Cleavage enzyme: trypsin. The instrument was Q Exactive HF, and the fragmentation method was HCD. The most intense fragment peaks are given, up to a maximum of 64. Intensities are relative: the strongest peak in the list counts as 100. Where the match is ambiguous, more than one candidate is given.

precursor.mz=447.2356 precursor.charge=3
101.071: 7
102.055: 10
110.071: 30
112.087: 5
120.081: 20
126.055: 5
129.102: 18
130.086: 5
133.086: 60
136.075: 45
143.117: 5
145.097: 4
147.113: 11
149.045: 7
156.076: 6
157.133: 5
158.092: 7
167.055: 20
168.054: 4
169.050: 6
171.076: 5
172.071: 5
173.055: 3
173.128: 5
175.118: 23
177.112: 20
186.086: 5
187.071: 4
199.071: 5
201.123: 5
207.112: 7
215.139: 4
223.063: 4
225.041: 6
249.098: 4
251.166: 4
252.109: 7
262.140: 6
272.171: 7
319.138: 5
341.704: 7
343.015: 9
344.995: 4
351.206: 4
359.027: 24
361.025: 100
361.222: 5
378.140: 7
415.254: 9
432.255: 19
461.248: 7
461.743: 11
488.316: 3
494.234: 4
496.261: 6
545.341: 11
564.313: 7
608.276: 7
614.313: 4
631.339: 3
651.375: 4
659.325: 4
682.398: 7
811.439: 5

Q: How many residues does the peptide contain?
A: 12 residues.

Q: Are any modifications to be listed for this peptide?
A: No, none to report.

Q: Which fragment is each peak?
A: 101.07 is Q immonium; 102.06 is a1; 110.07 is H immonium; 112.09 is R-17 immonium; 158.09 is y1-17; 175.12 is y1; 199.07 is b2-18; 341.70 is y6^2; 361.22 is y3; 432.26 is y4; 461.25 is y8-18^2; 461.74 is y8-17^2; 545.34 is y5; 682.40 is y6; 811.44 is y7

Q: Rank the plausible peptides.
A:
1) ESALQEHIASVR (high)